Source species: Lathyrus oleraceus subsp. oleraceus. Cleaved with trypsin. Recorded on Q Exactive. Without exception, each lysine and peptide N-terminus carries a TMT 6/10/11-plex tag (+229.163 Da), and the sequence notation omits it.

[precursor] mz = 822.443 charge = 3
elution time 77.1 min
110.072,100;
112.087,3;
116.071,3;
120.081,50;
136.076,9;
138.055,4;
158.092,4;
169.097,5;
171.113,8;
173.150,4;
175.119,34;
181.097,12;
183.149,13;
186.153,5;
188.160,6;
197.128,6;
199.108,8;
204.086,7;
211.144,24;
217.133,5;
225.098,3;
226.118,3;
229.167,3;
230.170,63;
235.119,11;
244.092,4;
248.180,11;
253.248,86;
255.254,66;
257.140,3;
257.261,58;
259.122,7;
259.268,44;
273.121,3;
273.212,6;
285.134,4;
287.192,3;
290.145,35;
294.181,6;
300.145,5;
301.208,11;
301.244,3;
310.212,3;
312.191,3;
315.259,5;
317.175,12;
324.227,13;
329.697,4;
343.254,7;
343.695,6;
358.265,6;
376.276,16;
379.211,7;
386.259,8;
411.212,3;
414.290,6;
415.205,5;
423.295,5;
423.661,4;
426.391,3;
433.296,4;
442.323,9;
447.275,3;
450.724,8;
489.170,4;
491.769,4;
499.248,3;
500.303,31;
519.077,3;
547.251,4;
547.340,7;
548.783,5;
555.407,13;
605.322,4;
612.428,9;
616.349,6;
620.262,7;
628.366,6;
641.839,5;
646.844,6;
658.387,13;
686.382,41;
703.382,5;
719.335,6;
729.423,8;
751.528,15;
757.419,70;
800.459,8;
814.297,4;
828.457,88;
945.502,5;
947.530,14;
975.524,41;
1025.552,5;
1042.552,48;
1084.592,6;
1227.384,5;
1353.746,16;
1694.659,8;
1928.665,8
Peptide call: GVNWAAFHPTLPLIVSGADDR (confidence 99%)
Modified residues: only the fixed ones
Calculated monoisotopic mass: 2464.3066 Da
Explained intensity: 59%
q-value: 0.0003
Protein match: Coatomer subunit alpha (KIW84_074219, A0A9D5A062)
Position in protein: 206-226
Stretches of unproven order: T10-L11, S16-D19
Ions assigned: y1 = 175.119 | y2 = 290.145 | y6 = 620.262 | y7 = 719.335 | y9 = 945.502 | y10 = 1042.552 | y13 = 1353.746 | b1 = 287.192 | b2 = 386.259 | b3 = 500.303 | b4 = 686.382 | b5 = 757.419 | b6 = 828.457 | b7 = 975.524 | b9^2 = 605.322 | y1-17 = 158.092 | y2-17 = 273.121 | b10-18^2 = 646.844 | b11-18^2 = 703.382 | a2 = 358.265 | a4 = 658.387 | a5 = 729.423 | a6 = 800.459 | a7 = 947.530 | internal PT-28 = 171.113 | internal PT-18 = 181.097 | internal LP-28 = 183.149 | internal PT = 199.108 | internal LP = 211.144 | internal HP = 235.119 | internal GAD = 244.092 | internal FH-28 = 257.140 | internal FH = 285.134 | internal PTL-18 = 294.181 | internal PTL = 312.191 | internal LPL = 324.227 | internal PLIV = 423.295 | imm. H = 110.072 | imm. R-17 = 112.087 | imm. F = 120.081 | tag ion = 230.170